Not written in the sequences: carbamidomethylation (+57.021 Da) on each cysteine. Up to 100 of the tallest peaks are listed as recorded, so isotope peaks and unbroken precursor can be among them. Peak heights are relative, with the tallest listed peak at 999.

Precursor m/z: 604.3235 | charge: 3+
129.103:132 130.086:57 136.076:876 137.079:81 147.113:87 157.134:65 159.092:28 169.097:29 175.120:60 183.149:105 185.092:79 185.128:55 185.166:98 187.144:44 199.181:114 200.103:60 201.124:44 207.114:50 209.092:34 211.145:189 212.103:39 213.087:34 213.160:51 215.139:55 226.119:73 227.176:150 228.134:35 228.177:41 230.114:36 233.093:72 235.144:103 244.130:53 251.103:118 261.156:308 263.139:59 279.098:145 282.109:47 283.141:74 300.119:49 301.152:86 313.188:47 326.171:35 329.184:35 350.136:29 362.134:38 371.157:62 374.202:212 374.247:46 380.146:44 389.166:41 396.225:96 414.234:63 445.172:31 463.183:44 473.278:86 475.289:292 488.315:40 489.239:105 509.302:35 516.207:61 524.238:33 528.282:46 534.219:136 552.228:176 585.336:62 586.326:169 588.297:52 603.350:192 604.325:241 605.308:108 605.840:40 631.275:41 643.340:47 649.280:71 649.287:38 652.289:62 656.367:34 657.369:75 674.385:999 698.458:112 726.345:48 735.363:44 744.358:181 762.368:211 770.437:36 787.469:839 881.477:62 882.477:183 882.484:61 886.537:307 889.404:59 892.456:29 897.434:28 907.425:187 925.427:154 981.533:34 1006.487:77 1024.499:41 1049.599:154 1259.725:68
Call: YDTTAPLYVLAQTLNK
Confidence: 99%
Elemental formula: C83H131N19O26
Theoretical neutral mass: 1809.9513 Da
Precursor mass error: -1.4 ppm
Matched intensity: 73%
Bonds covered: 11 of 15
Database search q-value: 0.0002
From protein: alpha-amylase (SMACR_03618, A0A8S9A1M9)
Organism: Sordaria macrospora
Precursor neutral mass: 1809.949 Da
Fragment ions: 147.113 (y1); 261.156 (y2); 475.289 (y4); 674.385 (y6); 787.469 (y7); 886.537 (y8); 1049.599 (y9); 279.098 (b2); 380.146 (b3); 552.228 (b5); 649.280 (b6); 762.368 (b7); 925.427 (b8); 1024.499 (b9); 129.103 (y1-H2O); 130.086 (y1-NH3); 244.130 (y2-NH3); 585.336 (y5-H2O); 586.326 (y5-NH3); 656.367 (y6-H2O); 329.184 (y6-NH3++); 770.437 (y7-NH3); 362.134 (b3-H2O); 463.183 (b4-H2O); 534.219 (b5-H2O); 631.275 (b6-H2O); 744.358 (b7-H2O); 907.425 (b8-H2O); 1006.487 (b9-H2O); 251.103 (a2); 524.238 (a5); 897.434 (a8); 604.325 (prec+++); 157.134 (LA-CO internal); 169.097 (AP internal); 183.149 (PL-CO internal); 185.128 (LA internal); 185.166 (VL-CO internal); 187.144 (TL-CO internal); 200.103 (AQ internal); 211.145 (PL internal); 212.103 (QT-H2O internal); 213.160 (VL internal); 215.139 (TL internal); 228.134 (LN internal); 230.114 (QT internal); 235.144 (YV-CO internal); 263.139 (YV internal); 283.141 (AQT-H2O internal); 301.152 (AQT internal); 313.188 (LAQ internal); 389.166 (DTTA internal); 414.234 (LAQT internal); 473.278 (PLYV internal); 136.076 (immonium Y); 137.079 (immonium Y isotope)

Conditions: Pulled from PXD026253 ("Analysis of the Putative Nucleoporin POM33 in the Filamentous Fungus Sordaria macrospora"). The sample was obtained from Sordaria macrospora. Sample conditions: material: mycelium; medium: biomalt maize medium (BMM), liquid; time: 3 days growth; extract: anti-TagRFP-T pulldown, in-gel tryptic digest. The protease used was trypsin. The peptides were measured on Q Exactive HF. Peaks come from MaxQuant's processed lists, in which most multiply charged fragments are given as 1+.